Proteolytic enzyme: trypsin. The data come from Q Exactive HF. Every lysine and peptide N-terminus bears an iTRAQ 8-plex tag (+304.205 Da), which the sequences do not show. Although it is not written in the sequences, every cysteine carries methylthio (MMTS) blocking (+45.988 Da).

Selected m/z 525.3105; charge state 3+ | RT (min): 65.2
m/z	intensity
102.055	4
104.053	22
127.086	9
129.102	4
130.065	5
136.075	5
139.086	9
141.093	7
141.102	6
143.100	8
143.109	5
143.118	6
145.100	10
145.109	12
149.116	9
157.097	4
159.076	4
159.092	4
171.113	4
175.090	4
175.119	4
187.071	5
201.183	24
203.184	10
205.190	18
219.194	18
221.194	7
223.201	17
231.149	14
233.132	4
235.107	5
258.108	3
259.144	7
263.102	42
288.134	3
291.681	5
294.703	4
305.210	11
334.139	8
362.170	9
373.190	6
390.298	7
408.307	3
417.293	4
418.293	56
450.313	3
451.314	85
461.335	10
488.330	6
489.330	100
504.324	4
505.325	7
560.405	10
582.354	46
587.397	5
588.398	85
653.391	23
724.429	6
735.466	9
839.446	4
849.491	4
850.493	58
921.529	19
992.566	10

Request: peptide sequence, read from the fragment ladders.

The 3+ precursor ion, m/z 525.3105, has neutral mass 1572.910 Da.

The y series goes from the C-terminus, and its starting value is water plus a proton (19.018):
y1 451.314: +432.296 = K(+304.21)
y2 582.354: +131.040 = M
y3 653.391: +71.037 = A
y4 724.429: +71.038 = A
y5 839.446: +115.017 = D
Last y ion to whole peptide (MH+): 734.47 = a gap (residues unknown)

The b-ion series, read from the N-terminus, with a start of 1.007 (one proton):
b1 418.293: +417.286 = L/I with the terminal +304.21
b2 489.330: +71.037 = A
b3 588.398: +99.068 = V
b4 735.466: +147.068 = F
b5 850.493: +115.027 = D
b6 921.529: +71.036 = A
b7 992.566: +71.037 = A
What is left from the last b ion to MH+ less water: 563.34 = a gap, perhaps K(+304.21) + M

The peptide that matches is LAVFDAAMK, with a calculated mass of 1572.916 Da. The mass differences alone cannot distinguish L from I.

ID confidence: very strong, 99%
Explained peaks: 451.314 y1, 582.354 y2, 291.681 y2++, 653.391 y3, 724.429 y4, 839.446 y5, 418.293 b1, 489.330 b2, 588.398 b3, 735.466 b4, 850.493 b5, 921.529 b6, 992.566 b7, 390.298 a1, 461.335 a2, 560.405 a3, 143.118 internal-AV-CO, 159.076 internal-DA-CO, 171.113 internal-AV, 187.071 internal-DA, 235.107 internal-FD-CO, 258.108 internal-DAA, 263.102 internal-FD, 334.139 internal-FDA, 362.170 internal-VFD, 104.053 immonium M, 305.210 whole tag